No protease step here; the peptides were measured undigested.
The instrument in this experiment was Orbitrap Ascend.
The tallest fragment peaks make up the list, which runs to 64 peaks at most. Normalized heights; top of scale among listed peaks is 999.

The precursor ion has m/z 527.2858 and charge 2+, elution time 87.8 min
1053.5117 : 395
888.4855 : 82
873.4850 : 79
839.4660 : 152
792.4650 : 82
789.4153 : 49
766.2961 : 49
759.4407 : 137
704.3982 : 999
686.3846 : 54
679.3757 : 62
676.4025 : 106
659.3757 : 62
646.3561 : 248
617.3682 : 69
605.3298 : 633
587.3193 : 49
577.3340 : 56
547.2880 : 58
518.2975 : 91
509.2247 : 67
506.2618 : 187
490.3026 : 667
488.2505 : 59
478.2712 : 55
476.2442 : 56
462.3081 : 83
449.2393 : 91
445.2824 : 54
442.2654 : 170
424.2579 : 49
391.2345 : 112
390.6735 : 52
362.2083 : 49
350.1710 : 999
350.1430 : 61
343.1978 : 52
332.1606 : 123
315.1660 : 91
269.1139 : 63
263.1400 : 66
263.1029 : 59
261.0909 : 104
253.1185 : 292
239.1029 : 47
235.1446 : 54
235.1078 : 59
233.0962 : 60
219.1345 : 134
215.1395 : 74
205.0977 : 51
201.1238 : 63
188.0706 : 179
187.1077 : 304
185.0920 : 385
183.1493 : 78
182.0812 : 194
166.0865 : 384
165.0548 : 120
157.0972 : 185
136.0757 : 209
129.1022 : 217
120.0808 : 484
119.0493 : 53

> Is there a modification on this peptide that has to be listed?
Modifications to report: none.

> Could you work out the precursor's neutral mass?
1052.557 Da; that is (m/z − 1.00728) times 2.

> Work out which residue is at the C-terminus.
F, phenylalanine.

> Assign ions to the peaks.
- y(1) +F, 166.0865
- y(2) +S, 253.1185
- y(3) +P, 350.1710
- y(4) +V, 449.2393
- y(7) +KYV, 839.4660
- b(3) +DVK, 343.1978
- b(4) +Y, 506.2618
- b(5) +V, 605.3298
- b(6) +V, 704.3982
- b(8) +PS, 888.4855
- y(2)-18, 235.1078
- y(3)-18, 332.1606
- b(4)-18, 488.2505
- b(5)-18, 587.3193
- b(6)-18, 686.3846
- a(2), 187.1077
- a(5), 577.3340
- a(6), 676.4025
- internal-PS-28, 157.0972
- internal-PS, 185.0920
- internal-YV-28, 235.1446
- internal-YV, 263.1400
- internal-YVV, 362.2083
- internal-VKY, 391.2345
- internal-VKYV, 490.3026
- immonium F, 120.0808
- immonium Y, 136.0757

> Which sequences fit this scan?
DVKYVVPSF [confident]

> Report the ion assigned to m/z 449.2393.
The ion y(4) accounts for m/z 449.2393: the last 4 residues (VPSF), charge 1+.

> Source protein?
Macrophage-stimulating protein receptor (MST1R, Q04912), residues 41 to 49.

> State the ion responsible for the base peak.
The peak at m/z 704.3982 is the ion b(6), which here means the first 6 residues (DVKYVV), charge 1+.